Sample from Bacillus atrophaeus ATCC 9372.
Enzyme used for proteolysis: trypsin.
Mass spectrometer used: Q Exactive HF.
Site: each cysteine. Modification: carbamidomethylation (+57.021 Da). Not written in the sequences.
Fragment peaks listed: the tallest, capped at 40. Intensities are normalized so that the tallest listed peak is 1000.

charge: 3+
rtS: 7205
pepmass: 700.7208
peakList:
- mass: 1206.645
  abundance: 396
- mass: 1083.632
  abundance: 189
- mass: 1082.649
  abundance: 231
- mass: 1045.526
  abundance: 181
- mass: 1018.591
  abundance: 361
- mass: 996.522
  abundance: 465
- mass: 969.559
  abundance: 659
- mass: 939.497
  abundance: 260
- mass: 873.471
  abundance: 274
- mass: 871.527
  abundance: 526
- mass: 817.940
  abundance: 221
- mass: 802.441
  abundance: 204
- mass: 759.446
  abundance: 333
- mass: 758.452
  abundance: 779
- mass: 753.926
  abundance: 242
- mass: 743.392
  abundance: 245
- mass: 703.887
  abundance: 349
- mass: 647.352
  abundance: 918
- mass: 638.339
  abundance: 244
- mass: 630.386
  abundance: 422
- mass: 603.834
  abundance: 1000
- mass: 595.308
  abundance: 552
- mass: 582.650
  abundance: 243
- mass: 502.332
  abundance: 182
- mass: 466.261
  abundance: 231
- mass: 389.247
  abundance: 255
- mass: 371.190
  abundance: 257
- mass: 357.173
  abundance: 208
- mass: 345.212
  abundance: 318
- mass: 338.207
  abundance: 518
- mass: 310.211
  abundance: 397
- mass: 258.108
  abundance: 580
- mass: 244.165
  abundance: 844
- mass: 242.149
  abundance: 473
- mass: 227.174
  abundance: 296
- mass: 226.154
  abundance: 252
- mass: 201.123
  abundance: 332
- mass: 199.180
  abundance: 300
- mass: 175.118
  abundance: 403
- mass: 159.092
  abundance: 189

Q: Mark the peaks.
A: int. LI-CO = 199.180; int. LS = 201.123; y2-H2O = 226.154; int. LI = 227.174; int. IQ = 242.149; y2 = 244.165; int. QE = 258.108; a3 = 310.211; b3 = 338.207; y3 = 345.212; int. QEV = 357.173; int. IQE = 371.190; b4 = 466.261; b5 = 595.308; y11^2 = 603.834; y12-H2O^2 = 638.339; y12^2 = 647.352; y13^2 = 703.887; y7 = 802.441; y15^2 = 817.940; y16-NH3^2 = 873.471; y8 = 939.497; y9 = 996.522; y11 = 1206.645

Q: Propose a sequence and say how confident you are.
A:
#1 (pyro)-QLIQEVLSPLGHNLMVTPK: confident

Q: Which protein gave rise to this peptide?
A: Germination protease (gpr, A0ABM5LZ34), residues 314 to 332.